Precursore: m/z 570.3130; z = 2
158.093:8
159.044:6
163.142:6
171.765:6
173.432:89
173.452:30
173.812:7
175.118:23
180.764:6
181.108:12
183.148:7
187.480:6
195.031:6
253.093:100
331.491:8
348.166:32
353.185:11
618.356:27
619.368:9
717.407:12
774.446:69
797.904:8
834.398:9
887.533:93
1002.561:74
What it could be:
* HDLGVSAATIR, probability 99%
PTMs: none
Monoisotopic mass: 1138.6095 Da
Intensity explained: 64%
Cleavages seen: 5 of 10
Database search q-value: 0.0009
Stretches of unproven order: G4-V5, S6-I10
Explained peaks: 158.093 y1-NH3 | 175.118 y1 | 253.093 b2 | 348.166 b3-H2O | 618.356 y6 | 774.446 y8 | 887.533 y9 | 1002.561 y10

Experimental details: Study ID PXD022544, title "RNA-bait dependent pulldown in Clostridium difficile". Organism of origin: Clostridioides difficile 630. The peptides result from digestion with trypsin. For these measurements the instrument was Orbitrap Fusion and fragmentation was done by HCD.